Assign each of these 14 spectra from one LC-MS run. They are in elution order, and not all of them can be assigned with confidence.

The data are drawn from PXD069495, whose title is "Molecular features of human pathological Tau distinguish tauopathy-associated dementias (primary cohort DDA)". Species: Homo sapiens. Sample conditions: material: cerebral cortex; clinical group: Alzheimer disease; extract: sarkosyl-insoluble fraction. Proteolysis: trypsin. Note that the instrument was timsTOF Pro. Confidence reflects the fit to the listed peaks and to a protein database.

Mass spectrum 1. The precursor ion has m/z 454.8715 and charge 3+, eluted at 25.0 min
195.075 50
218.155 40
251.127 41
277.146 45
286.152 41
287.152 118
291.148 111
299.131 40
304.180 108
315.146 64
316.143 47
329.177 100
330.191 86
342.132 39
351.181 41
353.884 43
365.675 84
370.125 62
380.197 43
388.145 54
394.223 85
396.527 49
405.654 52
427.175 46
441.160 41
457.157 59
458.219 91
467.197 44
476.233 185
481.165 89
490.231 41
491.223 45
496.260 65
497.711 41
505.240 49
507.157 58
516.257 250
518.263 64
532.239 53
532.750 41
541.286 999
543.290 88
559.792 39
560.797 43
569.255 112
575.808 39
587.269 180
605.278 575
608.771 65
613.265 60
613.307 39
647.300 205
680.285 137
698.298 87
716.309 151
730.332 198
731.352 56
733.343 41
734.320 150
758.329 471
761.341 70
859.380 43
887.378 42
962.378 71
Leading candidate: FRPDME[Dehydrated]EEEAK
Conf.: high
Modified residues: dehydration on E6; Molecular formula: C58H87N15O21S; Order taken from the database: F1-R2, E8-K11
Fragment assignments: 476.233 y4; 605.278 y5; 716.309 y6; 962.378 y8; 304.180 b2; 516.257 b4; 647.300 b5; 758.329 b6; 887.378 b7; 587.269 y5-H2O; 698.298 y6-H2O; 287.152 b2-NH3; 315.146 b5-H2O++; 730.332 a6; 859.380 a7; 370.125 internal E[Dehydrated]EE

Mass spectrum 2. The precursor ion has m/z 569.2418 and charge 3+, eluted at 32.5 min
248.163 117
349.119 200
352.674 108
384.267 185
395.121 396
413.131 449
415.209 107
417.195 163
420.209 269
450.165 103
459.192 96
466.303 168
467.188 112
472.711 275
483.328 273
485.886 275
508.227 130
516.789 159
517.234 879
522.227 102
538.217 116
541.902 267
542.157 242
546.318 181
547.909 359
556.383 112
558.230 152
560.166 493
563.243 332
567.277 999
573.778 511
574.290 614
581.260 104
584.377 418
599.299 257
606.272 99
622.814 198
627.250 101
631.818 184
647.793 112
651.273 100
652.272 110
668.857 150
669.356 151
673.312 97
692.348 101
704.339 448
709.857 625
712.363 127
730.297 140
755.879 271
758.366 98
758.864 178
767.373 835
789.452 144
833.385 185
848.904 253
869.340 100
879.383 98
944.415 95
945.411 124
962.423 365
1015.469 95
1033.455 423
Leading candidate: [Glu->pyro-Glu]-EGEDM[Oxidation]IAEEHFGSEK
Conf.: moderate
Fragment assignments: 420.209 y4; 567.277 y5; 704.339 y6; 352.674 y6++; 833.385 y7; 417.195 y7++; 962.423 y8; 1033.455 y9; 517.234 y9++; 573.778 y10++; 413.131 b4; 560.166 b5; 944.415 y8-H2O; 945.411 y8-NH3; 472.711 y8-H2O++; 508.227 y9-H2O++; 395.121 b4-H2O; 542.157 b5-H2O; 547.909 precursor-CH4SO+++; 563.243 precursor-H2O+++; 467.188 internal AEEH

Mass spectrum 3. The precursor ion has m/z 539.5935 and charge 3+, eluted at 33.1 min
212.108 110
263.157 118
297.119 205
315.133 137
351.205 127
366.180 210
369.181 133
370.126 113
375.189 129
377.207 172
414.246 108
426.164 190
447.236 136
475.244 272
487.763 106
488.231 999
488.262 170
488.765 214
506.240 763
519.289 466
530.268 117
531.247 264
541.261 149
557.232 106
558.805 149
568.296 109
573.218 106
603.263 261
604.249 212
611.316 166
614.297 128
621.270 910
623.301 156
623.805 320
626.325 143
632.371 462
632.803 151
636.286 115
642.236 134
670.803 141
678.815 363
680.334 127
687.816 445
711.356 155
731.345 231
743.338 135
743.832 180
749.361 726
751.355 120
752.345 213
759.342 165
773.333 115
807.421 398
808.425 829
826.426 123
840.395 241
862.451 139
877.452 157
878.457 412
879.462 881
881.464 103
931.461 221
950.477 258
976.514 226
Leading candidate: LEEEGQS[Dehydrated]LKDEMAR
Conf.: moderate
Lower-ranked matches: LEEE[Dehydrated]GQSLKDEMAR (very low)
Localization is not certain.
Fragment assignments (best match): 506.240 y4; 621.270 y5; 749.361 y6; 375.189 y6++; 862.451 y7; 931.461 y8; 530.268 y9++; 623.301 y11++; 687.816 y12++; 752.345 y13++; 488.231 y4-H2O; 603.263 y5-H2O; 604.249 y5-NH3; 731.345 y6-H2O; 366.180 y6-H2O++; 614.297 y11-H2O++; 678.815 y12-H2O++; 743.338 y13-H2O++; 743.832 y13-NH3++; 297.119 internal EGQ-H2O; 315.133 internal EGQ

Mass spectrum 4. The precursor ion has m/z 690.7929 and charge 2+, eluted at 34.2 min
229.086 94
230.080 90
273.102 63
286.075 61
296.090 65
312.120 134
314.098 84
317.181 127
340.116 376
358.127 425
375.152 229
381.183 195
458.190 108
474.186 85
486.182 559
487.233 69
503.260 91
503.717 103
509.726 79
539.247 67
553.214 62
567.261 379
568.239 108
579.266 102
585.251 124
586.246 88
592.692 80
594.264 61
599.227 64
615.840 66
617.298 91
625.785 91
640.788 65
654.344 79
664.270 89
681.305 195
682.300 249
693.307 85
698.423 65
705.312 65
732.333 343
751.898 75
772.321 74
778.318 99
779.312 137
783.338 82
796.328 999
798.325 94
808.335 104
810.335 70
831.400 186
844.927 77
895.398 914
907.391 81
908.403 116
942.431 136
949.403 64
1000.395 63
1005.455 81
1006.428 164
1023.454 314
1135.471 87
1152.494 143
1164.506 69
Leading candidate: DTEQVDNWMS[Formyl]K
Conf.: very low
Fragment assignments: 579.266 y4; 693.307 y5; 808.335 y6; 1164.506 y9; 474.186 b4; 509.726 y8-NH3++

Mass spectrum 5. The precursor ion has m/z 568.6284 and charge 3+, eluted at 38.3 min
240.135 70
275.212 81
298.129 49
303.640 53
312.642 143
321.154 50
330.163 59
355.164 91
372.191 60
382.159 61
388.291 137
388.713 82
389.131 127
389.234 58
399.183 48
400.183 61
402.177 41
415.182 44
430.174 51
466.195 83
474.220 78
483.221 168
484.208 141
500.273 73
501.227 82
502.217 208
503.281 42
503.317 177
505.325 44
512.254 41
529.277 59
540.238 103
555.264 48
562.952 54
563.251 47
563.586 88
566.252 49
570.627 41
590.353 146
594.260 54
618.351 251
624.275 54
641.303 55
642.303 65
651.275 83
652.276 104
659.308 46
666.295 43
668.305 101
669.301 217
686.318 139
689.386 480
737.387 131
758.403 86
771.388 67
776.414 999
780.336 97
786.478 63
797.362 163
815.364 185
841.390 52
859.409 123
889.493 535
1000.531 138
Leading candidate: EKN[Deamidated]QWQLSADDLKK
Conf.: low
Lower-ranked matches: EKNQ[Deamidated]WQLSADDLKK (low)
Localization is not certain.
Fragment assignments (best match): 275.212 y2; 388.291 y3; 503.317 y4; 618.351 y5; 689.386 y6; 776.414 y7; 388.713 y7++; 889.493 y8; 501.227 b4; 815.364 b6; 758.403 y7-H2O; 1000.531 y9-NH3; 500.273 y9-H2O++; 240.135 b2-H2O; 355.164 b3-H2O; 483.221 b4-H2O; 484.208 b4-NH3; 669.301 b5-H2O; 797.362 b6-H2O; 399.183 b6-H2O++; 562.952 precursor-NH3+++; 389.131 internal SADD; 415.182 internal ADDL; 430.174 internal N[Deamidated]QW

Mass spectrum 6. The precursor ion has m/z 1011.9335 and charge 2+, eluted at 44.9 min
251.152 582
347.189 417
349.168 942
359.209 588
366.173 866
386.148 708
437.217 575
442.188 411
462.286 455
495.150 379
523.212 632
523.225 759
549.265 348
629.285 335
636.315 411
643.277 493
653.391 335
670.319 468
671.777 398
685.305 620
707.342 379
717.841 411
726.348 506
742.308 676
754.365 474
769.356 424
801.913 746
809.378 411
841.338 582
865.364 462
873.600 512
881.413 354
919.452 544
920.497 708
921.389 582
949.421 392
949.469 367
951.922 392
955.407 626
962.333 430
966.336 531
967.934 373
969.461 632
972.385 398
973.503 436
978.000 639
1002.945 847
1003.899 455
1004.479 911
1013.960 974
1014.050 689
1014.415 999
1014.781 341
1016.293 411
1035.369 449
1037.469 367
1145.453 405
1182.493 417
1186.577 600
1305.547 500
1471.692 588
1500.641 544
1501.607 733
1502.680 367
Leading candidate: HLDAC[Propionamide]ETMGN[Deamidated]ATAIC[Propionamide]SDK
Conf.: low
Fragment assignments: 349.168 y3; 523.212 y4; 707.342 y6; 1182.493 y11; 251.152 b2; 366.173 b3; 437.217 b4; 841.338 b7; 972.385 b8; 1500.641 b14; 742.308 b14-NH3++; 1002.945 precursor-H2O++

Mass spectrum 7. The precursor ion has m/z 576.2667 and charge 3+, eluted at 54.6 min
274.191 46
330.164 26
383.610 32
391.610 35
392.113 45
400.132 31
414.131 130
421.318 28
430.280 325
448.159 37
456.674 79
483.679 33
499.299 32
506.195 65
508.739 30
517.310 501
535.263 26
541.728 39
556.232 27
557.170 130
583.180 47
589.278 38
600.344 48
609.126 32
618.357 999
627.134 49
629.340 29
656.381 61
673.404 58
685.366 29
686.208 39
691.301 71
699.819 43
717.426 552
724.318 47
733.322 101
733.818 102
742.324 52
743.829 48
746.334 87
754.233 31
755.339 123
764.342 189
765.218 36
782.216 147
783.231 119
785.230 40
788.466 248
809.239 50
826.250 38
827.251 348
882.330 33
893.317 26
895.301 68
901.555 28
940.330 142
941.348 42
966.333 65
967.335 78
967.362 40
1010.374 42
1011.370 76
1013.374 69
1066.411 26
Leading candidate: TVEEAENIAVTSGVVR and an iron(III) ion in place of three protons (+52.911 Da), position not fixed by the fragments
Conf.: high
Fragment assignments: 274.191 y2; 430.280 y4; 517.310 y5; 618.357 y6; 717.426 y7; 788.466 y8; 901.555 y9; 330.164 b3; 826.250 b7; 1010.374 b9; 499.299 y5-H2O; 600.344 y6-H2O; 755.339 y14-NH3++

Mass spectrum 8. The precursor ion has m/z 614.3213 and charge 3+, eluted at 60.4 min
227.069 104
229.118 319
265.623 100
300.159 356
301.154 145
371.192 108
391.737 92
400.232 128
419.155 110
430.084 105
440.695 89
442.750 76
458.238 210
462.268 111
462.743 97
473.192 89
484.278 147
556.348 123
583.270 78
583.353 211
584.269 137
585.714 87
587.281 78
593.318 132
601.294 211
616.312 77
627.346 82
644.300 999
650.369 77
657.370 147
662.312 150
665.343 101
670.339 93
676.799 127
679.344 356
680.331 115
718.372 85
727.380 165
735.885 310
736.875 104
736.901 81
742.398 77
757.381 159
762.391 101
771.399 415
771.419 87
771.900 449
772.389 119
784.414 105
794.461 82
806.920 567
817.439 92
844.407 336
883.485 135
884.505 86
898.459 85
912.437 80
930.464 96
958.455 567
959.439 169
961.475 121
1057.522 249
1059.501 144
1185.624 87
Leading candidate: DLAALGDKVNSLGET[Dehydrated]AER
Conf.: low
Lower-ranked matches: DLAALGDKVNSLGETAE[Dehydrated]R (very low)
Localization is not certain.
Fragment assignments (best match): 458.238 y4; 587.281 y5; 644.300 y6; 757.381 y7; 844.407 y8; 958.455 y9; 1057.522 y10; 1185.624 y11; 593.318 y11++; 679.344 y13++; 735.885 y14++; 771.399 y15++; 806.920 y16++; 229.118 b2; 300.159 b3; 371.192 b4; 484.278 b5; 784.414 b8; 883.485 b9; 670.339 y13-H2O++; 727.380 y14-NH3++; 762.391 y15-H2O++; 771.900 y15++ isotope

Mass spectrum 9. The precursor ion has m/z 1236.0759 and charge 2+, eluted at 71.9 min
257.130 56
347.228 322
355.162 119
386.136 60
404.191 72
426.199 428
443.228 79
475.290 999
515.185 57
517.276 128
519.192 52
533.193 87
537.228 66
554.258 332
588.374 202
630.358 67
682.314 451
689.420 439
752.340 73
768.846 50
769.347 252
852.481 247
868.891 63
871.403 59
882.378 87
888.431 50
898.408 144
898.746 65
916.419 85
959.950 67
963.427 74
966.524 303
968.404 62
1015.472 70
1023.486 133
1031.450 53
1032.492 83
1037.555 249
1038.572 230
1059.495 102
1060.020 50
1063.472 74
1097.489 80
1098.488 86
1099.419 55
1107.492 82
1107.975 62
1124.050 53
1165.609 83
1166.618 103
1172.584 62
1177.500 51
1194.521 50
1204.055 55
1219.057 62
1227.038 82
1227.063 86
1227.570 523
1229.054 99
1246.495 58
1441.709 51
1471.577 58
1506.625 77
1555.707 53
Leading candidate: [Formyl]-DNLAQQSFNMEQANYTIQSLK
Conf.: very low
Lower-ranked matches: DNLAQQS[Formyl]FNMEQANYTIQSLK (very low)
Localization is not certain.
Fragment assignments (best match): 347.228 y3; 475.290 y4; 588.374 y5; 689.420 y6; 852.481 y7; 966.524 y8; 1037.555 y9; 1165.609 y10; 1015.472 y17++; 1177.500 b10; 1227.063 precursor-H2O++; 1227.570 precursor-NH3++; 1166.618 y10 isotope

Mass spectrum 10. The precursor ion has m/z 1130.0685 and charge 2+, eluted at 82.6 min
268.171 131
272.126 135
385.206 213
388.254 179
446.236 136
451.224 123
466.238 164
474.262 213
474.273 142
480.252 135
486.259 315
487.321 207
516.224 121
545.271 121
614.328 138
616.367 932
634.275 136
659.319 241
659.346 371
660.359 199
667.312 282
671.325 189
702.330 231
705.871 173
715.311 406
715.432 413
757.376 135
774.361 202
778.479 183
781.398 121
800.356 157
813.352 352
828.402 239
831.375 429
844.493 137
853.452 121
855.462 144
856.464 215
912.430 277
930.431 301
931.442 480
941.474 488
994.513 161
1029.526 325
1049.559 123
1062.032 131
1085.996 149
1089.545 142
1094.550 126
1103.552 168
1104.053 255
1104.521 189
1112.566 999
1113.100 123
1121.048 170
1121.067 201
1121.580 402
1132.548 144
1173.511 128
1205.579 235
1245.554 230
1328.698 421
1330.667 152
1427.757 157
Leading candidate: EAALTSEEVGADLEQVEVLQK via the M+1 peak
Conf.: high
Modified residues: none; Molecular formula: C96H160N24O38; Order taken from the database: E1-A2, S6-E7, G10-D12, L13-Q15, L19-K21
Fragment assignments: 388.254 y3; 487.321 y4; 616.367 y5; 715.432 y6; 1328.698 y12; 1427.757 y13; 1029.526 y19++; 272.126 b3; 385.206 b4; 486.259 b5; 702.330 b7; 831.375 b8; 930.431 b9; 1173.511 b12; 705.871 y13-NH3++; 813.352 b8-H2O; 912.430 b9-H2O; 1121.067 precursor-NH3++; 931.442 b9 isotope

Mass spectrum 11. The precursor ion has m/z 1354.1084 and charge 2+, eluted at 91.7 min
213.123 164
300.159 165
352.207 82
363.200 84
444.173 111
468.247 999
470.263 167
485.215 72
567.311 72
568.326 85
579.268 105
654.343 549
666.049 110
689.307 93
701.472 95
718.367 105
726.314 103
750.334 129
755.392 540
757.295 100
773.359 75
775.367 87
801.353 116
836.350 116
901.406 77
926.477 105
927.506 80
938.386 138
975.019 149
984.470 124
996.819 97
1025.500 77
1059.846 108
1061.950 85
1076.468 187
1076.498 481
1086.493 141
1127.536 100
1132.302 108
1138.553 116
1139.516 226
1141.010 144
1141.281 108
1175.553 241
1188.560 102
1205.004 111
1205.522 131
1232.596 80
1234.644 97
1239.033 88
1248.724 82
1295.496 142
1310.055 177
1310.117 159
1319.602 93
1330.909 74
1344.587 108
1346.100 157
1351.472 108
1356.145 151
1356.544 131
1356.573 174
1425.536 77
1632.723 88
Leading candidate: ADQELMTYSHDNIIC[Trioxidation]GITSVSFSK
Conf.: low
Fragment assignments: 468.247 y4; 567.311 y5; 654.343 y6; 755.392 y7; 1076.498 y10; 444.173 b4; 363.200 y3-H2O; 1188.560 y21-NH3++; 1061.950 b19-H2O++

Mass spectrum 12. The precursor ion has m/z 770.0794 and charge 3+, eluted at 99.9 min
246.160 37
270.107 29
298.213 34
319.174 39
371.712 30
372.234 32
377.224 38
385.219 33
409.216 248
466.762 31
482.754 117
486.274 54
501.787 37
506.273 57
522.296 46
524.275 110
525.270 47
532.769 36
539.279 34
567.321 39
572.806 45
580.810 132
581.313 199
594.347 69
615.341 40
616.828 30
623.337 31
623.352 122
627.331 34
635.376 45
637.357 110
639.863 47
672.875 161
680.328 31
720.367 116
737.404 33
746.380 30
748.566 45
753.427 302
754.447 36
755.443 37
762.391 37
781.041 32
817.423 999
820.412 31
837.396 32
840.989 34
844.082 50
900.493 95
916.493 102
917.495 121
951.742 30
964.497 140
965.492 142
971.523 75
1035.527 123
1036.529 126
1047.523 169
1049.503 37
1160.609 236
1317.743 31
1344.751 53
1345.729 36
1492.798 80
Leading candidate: ASPIHPDVVMLIAFPGDILM[Oxidation]R
Conf.: low
Lower-ranked matches: ASPIHPDVVMLIAFP[Oxidation]GDILMR (very low)
Localization is not certain.
Fragment assignments (best match): 720.367 y6; 964.497 y8; 482.754 y8++; 1035.527 y9; 506.273 b5; 817.423 b8; 409.216 b8++; 916.493 b9; 1047.523 b10; 524.275 b10++; 1160.609 b11; 580.810 b11++; 637.357 b12++; 1344.751 b13; 672.875 b13++; 753.427 y7-CH4SO; 900.493 y8-CH4SO; 737.404 b14-H2O++; 270.107 internal PGD; 298.213 internal LIA; 1036.529 y9 isotope

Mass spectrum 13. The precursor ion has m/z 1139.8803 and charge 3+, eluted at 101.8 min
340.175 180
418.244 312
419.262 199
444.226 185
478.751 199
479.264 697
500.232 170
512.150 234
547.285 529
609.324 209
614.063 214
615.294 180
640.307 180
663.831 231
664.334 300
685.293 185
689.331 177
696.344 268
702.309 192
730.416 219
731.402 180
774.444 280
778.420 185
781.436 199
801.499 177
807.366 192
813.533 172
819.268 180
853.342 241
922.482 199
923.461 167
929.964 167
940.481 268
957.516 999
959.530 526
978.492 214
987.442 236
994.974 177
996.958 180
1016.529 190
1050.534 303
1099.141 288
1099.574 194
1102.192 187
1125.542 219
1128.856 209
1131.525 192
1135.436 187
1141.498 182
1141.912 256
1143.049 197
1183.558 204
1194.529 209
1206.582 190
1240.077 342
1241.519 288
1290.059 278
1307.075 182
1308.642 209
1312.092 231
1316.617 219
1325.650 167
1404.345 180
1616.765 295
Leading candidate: LATYSQLYQAWTEGLDW[Oxidation]C[Propionamide]NAGWLLEGSVR
Conf.: very low
Lower-ranked matches: LATYSQLYQAW[Oxidation]TEGLDWC[Propionamide]NAGWLLEGSVR (very low)
Localization is not certain.
Fragment assignments (best match): 418.244 y4; 547.285 y5; 959.530 y8; 1102.192 y28+++; 664.334 b6; 940.481 b8; 1325.650 b11; 1131.525 y19-NH3++; 922.482 b8-H2O; 923.461 b8-NH3; 1050.534 b9-H2O; 1308.642 b11-NH3

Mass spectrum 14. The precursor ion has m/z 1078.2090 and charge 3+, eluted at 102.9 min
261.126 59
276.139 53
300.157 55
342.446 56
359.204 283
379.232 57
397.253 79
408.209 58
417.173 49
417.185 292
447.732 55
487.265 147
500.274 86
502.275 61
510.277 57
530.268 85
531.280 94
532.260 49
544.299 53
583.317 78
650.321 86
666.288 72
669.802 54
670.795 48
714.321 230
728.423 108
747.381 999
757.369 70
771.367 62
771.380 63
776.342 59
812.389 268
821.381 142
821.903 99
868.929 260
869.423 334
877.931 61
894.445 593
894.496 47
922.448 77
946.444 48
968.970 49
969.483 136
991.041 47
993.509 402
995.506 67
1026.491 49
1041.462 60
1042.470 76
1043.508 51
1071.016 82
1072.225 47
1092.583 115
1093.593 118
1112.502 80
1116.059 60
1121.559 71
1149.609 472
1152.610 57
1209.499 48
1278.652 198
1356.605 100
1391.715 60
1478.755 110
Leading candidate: C[Propionamide]ELIN[Ammonia-loss]GIEDESVALTLSLEGVVFPYQPSR
Conf.: moderate
Fragment assignments: 359.204 y3; 487.265 y4; 650.321 y5; 747.381 y6; 894.445 y7; 447.732 y7++; 993.509 y8; 1092.583 y9; 1149.609 y10; 1278.652 y11; 1391.715 y12; 1478.755 y13; 417.185 b3; 530.268 b4; 1041.462 b9; 1356.605 b12; 894.496 y16-H2O++; 666.288 b6-H2O; 1072.225 precursor-H2O+++; 261.126 internal PY; 300.157 internal GIE; 1042.470 b9 isotope; 1093.593 y9 isotope